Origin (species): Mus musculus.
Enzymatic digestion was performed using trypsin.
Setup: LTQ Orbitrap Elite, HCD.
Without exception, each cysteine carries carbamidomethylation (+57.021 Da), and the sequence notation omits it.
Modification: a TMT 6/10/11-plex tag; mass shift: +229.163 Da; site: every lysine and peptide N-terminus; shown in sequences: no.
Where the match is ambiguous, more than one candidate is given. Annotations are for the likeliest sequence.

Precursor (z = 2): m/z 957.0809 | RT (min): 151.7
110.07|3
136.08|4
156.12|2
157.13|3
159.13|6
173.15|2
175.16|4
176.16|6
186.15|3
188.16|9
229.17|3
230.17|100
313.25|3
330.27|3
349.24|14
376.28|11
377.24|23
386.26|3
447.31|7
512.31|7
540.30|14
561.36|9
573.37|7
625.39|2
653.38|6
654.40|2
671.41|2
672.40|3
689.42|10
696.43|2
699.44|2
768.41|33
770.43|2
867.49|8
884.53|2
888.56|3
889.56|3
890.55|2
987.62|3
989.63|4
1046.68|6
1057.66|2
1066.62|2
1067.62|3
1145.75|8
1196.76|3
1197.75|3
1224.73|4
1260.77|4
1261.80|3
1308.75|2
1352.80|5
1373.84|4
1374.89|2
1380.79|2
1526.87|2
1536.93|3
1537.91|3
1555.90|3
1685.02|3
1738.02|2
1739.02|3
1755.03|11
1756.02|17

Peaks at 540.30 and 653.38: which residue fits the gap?
Between the peaks lies a gap of 113.08, matching leucine or isoleucine (L/I), for which the residue mass is 113.08.

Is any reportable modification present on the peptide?
Negative.

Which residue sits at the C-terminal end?
Lysine, i.e. K.

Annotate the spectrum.
y1 +K = 376.28, y2 +A = 447.31, y3 +N = 561.36, y4 +Q = 689.42, y5 +K = 1046.68, y6 +V = 1145.75, y6(2+) = 573.37, y7 +D = 1260.77, y8 +L = 1373.84, y9 +Y = 1536.93, b1 +F = 377.24, b2 +Y = 540.30, b3 +L = 653.38, b4 +D = 768.41, b5 +V = 867.49, b6 +K = 1224.73, b7 +Q = 1352.80, y4-H2O = 671.41, a1 = 349.24, a2 = 512.31, a3 = 625.39, int VKQN = 699.44, imm(Y) = 136.08, whole tag = 230.17

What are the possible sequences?
FYLDVKQNAK, secure, 99%

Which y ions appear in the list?
y1, y2, y3, y4, y5, y6, y7, y8 and y9.

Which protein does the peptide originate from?
Transcriptional regulator protein Pur-beta (Purb, O35295), residues 58 to 67 (other genes whose proteins hold it: 1).